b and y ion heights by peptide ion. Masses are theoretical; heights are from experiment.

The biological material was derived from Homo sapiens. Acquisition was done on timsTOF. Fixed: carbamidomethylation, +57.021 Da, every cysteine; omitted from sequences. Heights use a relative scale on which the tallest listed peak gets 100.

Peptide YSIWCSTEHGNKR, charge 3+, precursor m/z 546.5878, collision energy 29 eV
303.214 <33> y2
474.278 <35> y4
544.749 <69> y9 2+
611.337 <100> y5
637.788 <65> y10 2+
694.330 <35> y11 2+
737.846 <80> y12 2+
740.380 <40> y6
841.427 <43> y7
928.460 <86> y8
1088.490 <5> y9

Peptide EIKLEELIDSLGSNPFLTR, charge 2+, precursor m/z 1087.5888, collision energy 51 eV
484.313 <100> b4
742.398 <10> b6
747.415 <40> y6
855.482 <16> b7
1091.584 <34> y10
1206.611 <36> y11
1319.695 <44> y12

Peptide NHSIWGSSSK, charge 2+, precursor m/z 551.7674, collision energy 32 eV
252.109 <69> b2
339.141 <49> b3
408.209 <8> y4
465.230 <43> y5
638.305 <44> b5
651.310 <79> y6
764.394 <100> y7
851.426 <48> y8
956.422 <43> b9

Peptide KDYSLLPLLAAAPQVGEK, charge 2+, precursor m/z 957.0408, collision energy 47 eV
407.193 <35> b3
432.245 <72> y4
494.225 <39> b4
607.309 <91> b5
657.357 <46> y6
720.393 <44> b6
728.394 <100> y7
799.431 <42> y8
870.468 <43> y9
930.529 <47> b8
983.552 <33> y10
1193.689 <47> y12
1256.725 <23> b12
1306.773 <61> y13

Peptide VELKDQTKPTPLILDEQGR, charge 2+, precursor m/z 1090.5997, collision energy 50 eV
342.202 <62> b3
489.242 <76> y4
585.324 <42> b5
713.383 <11> b6
717.353 <77> y6
814.430 <74> b7
942.525 <100> b8
943.521 <67> y8
1040.573 <43> y9
1238.674 <81> y11
1366.769 <35> y12

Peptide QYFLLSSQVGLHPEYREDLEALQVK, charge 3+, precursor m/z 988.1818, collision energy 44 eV
292.129 <51> b2
439.198 <35> b3
487.324 <38> y4
552.282 <14> b4
665.366 <26> b5
682.364 <50> y11 2+
687.364 <30> b12 2+
795.412 <35> y13 2+
1149.590 <38> y20 2+
1200.658 <21> y10
1262.674 <100> y22 2+

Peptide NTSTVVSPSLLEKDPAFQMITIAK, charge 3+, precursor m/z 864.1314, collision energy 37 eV
216.098 <85> b2
303.130 <43> b3
404.178 <49> b4
432.282 <43> y4
503.246 <47> b5
602.314 <35> b6
676.406 <33> y6
746.397 <91> y13 2+
804.465 <18> y7
951.524 <45> y17 2+
951.533 <48> y8
986.515 <15> b10
995.040 <43> y18 2+
1044.574 <100> y19 2+
1094.108 <36> y20 2+
1119.623 <36> y10
1144.632 <59> y21 2+
1188.148 <51> y22 2+
1234.650 <19> y11
1362.745 <15> y12

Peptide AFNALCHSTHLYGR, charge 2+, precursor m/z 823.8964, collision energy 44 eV
219.113 <53> b2
333.156 <100> b3
404.193 <64> b4
508.288 <89> y4
517.277 <53> b5
645.347 <93> y5
677.308 <79> b6
746.394 <97> y6
814.366 <55> b7
833.426 <16> y7
901.398 <72> b8
970.485 <68> y8
1130.516 <29> y9
1243.600 <91> y10

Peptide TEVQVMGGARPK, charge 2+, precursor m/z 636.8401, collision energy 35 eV
231.098 <100> b2
458.225 <47> b4
528.325 <52> y5
557.293 <31> b5
585.347 <77> y6
688.333 <52> b6
716.387 <98> y7
815.456 <47> y8
943.514 <33> y9
1029.515 <18> b10
1042.583 <37> y10